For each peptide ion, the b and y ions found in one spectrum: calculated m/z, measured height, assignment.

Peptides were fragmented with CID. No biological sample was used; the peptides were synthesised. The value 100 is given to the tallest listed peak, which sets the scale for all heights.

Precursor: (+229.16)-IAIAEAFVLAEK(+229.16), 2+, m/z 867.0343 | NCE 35
343.254	34	b1
376.276	33	y1
414.291	61	b2
505.318	29	y2
527.375	56	b3
576.355	55	y3
598.413	42	b4
603.850	1	y9++
689.440	76	y4
727.455	71	b5
788.508	53	y5
798.492	66	b6
935.576	63	y6
945.561	71	b7
1006.613	70	y7
1044.629	79	b8
1135.656	54	y8
1157.713	48	b9
1206.693	100	y9
1228.750	23	b10
1319.777	40	y10
1357.793	16	b11
1390.814	67	y11

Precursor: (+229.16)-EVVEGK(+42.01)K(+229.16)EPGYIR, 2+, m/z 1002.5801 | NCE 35
359.213	18	b1
451.266	2	y3
457.263	2	b6++
458.281	23	b2
508.288	2	y4
546.324	2	y7++
557.350	20	b3
605.341	100	y5
631.377	2	y8++
635.892	4	b7++
659.888	37	y9++
686.392	37	b4
700.414	12	b8++
724.409	7	y10++
734.383	10	y6
743.414	5	b5
748.940	1	b9++
773.943	7	y11++
777.451	7	b10++
823.477	41	y12++
858.982	21	b11++
913.519	13	b6
915.524	23	b12++
1091.641	15	y7
1261.747	5	y8
1270.777	22	b7
1318.768	51	y9
1399.820	80	b8
1447.811	21	y10
1496.872	1	b9
1546.879	17	y11
1553.894	2	b10
1645.948	11	y12
1716.957	6	b11
1830.041	13	b12

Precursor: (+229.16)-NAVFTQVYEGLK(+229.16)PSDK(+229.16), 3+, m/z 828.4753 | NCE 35
344.213	9	b1
376.276	31	y1
415.250	14	b2
491.303	2	y2
514.319	19	b3
516.826	10	y5++
573.368	5	y6++
578.335	2	y3
601.879	34	y7++
661.387	13	b4
666.400	7	y8++
675.387	74	y4
747.932	13	y9++
762.435	7	b5
797.466	7	y10++
861.496	4	y11++
890.493	19	b6
905.019	100	b12++
912.019	12	y12++
985.554	23	y13++
989.562	14	b7
997.062	3	b14++
1032.645	9	y5
1035.088	7	y14++
1054.575	60	b15++
1070.606	10	y15++
1145.729	2	y6
1152.625	6	b8
1202.751	6	y7
1281.668	10	b9
1331.793	3	y8
1338.689	3	b10
1451.773	4	b11
1494.857	3	y9

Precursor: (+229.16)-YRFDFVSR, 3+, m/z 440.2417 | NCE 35
175.119	5	y1
262.151	6	y2
275.171	2	b2++
348.705	3	b3++
361.219	8	y3
406.219	100	b4++
479.753	11	b5++
508.288	44	y4
529.287	10	b6++
572.803	13	b7++
623.315	6	y5
770.383	1	y6

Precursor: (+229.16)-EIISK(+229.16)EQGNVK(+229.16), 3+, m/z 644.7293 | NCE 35
359.213	43	b1
376.276	43	y1
472.297	43	b2
475.344	14	y2
515.339	43	b5++
579.860	86	b6++
585.381	29	b3
630.887	14	y7++
672.413	29	b4
674.403	71	y8++
729.422	71	b9++
730.945	57	y9++
774.467	29	y5
778.956	43	b10++
787.488	100	y10++
903.510	14	y6

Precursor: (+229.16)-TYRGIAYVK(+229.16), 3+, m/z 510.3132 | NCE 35
188.642	2	y1++
238.176	2	y2++
319.707	3	y3++
325.695	44	b3++
331.218	8	b1
354.206	14	b4++
355.226	1	y4++
376.276	100	y1
410.748	10	b5++
411.768	4	y5++
440.279	1	y6++
446.266	21	b6++
475.344	95	y2
494.281	15	b2
518.329	2	y7++
527.798	28	b7++
577.332	37	b8++
599.861	11	y8++
638.407	68	y3
650.382	34	b3
707.404	1	b4
709.445	37	y4
820.488	3	b5
822.529	5	y5
879.550	19	y6
891.525	6	b6
1054.588	8	b7
1153.657	5	b8

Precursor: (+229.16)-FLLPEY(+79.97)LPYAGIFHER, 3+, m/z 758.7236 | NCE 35
304.162	4	y2
377.239	5	b1
379.701	4	y6++
415.219	9	y7++
441.220	11	y3
490.323	11	b2
496.751	1	y8++
545.277	100	y9++
588.289	30	y4
601.819	11	y10++
603.407	85	b3
700.460	3	b4
701.373	11	y5
787.856	6	y12++
829.502	69	b5
836.382	17	y13++
892.924	4	y14++
949.466	1	y15++
986.005	9	b14++
992.495	18	y8
1050.526	11	b15++
1072.532	37	b6
1089.548	72	y9
1185.616	82	b7
1202.632	2	y10
1445.732	4	b9
1516.769	1	b10
1573.791	1	b11

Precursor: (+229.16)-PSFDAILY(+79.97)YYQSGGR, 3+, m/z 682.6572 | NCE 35
232.140	2	y2
289.162	10	y3
327.223	4	b1
334.162	3	y6++
376.194	100	y4
414.255	2	b2
415.693	10	y7++
504.252	28	y5
537.208	17	y8++
561.323	15	b3
593.750	62	y9++
650.292	75	y10++
667.316	86	y6
676.350	15	b4
685.811	3	y11++
743.324	10	y12++
747.387	25	b5
816.858	5	y13++
830.379	22	y7
860.472	48	b6
973.556	19	b7
1073.409	20	y8
1186.493	4	y9
1216.585	14	b8
1379.649	3	b9